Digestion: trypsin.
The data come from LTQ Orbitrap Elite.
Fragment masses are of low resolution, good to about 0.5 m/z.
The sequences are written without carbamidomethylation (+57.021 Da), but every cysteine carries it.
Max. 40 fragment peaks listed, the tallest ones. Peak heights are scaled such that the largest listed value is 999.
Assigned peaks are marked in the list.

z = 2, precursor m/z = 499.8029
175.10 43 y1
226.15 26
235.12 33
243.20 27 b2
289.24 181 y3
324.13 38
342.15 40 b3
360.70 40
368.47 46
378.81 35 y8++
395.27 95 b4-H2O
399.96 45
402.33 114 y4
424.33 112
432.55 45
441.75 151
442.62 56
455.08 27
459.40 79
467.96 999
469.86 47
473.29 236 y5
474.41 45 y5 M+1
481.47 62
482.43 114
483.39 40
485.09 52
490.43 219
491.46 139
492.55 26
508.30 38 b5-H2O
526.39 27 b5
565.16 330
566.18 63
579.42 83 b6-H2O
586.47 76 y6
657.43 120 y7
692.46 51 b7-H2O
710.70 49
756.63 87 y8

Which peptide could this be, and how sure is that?
ELVALALGGR
ID confidence: almost certain, 99%

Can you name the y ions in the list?
y1, y3, y4, y5, y6, y7 and y8.

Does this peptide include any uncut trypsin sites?
No site was missed.

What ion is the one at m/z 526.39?
It is b5 at m/z 526.39: the first 5 residues (ELVAL), charge 1+.